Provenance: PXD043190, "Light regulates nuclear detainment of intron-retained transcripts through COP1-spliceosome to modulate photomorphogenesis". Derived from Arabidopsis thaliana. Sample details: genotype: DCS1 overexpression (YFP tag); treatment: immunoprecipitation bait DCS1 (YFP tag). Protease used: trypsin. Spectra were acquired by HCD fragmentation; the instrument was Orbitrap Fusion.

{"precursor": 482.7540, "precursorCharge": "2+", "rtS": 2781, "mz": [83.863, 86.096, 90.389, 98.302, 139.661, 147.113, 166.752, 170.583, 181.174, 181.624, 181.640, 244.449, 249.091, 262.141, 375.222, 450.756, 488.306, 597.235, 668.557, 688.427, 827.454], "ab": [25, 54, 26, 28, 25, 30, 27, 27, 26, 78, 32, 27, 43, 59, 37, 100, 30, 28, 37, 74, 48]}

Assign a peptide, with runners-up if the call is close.
M(+15.99)ESLLLDK (confident)

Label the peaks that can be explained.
[(147.113, "y1"), (262.141, "y2"), (375.222, "y3"), (488.306, "y4"), (688.427, "y6"), (249.091, "a2"), (450.756, "prec-64^2"), (86.096, "imm. L/I")]